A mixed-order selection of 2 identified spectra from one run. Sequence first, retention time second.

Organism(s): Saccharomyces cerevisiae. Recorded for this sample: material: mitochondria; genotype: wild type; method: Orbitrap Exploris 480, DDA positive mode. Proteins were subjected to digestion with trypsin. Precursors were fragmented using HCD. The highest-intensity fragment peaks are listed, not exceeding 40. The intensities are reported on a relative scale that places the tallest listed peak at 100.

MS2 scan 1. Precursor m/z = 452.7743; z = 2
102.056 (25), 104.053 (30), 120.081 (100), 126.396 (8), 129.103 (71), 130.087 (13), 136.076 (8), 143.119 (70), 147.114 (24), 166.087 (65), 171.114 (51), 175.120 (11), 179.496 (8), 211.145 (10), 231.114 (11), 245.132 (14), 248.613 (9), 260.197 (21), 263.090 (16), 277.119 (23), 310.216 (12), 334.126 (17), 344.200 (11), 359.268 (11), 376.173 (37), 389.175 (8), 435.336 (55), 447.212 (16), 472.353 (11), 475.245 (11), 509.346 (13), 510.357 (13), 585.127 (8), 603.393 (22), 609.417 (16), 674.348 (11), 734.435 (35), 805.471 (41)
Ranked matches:
- VAMMLVLK [confident]
Fragment matches:
- 129.10: y1-18
- 143.12: a2
- 171.11: b2
- 805.47: y7
- 376.17: MML internal
- 734.44: y6
- 104.05: Imm-M
- 147.11: y1
- 603.39: y5
- 260.20: y2
- 334.13: AMM internal
- 447.21: AMML internal
- 130.09: y1-17
- 475.25: MMLV internal
- 472.35: y4
- 344.20: MLV internal
- 359.27: y3
Elution time: 55.1 minutes

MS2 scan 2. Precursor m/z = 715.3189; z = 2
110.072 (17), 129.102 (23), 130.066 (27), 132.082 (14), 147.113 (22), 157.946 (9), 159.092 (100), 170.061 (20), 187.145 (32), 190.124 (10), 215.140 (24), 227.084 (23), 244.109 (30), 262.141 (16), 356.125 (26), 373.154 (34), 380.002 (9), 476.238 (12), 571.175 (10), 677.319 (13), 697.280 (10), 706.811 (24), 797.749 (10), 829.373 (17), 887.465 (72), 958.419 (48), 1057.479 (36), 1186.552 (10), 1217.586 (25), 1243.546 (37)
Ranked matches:
- WGEVEDTHDVDK [confident]
Fragment matches:
- 159.09: Imm-W
- 958.42: y8
- 1243.55: y11
- 1057.48: y9
- 373.15: b3
- 244.11: b2
- 706.81: p-17^2
- 129.10: y1-18
- 147.11: y1
- 829.37: y7
- 110.07: Imm-H
- 262.14: y2
- 476.24: y4
Elution time: 18.8 minutes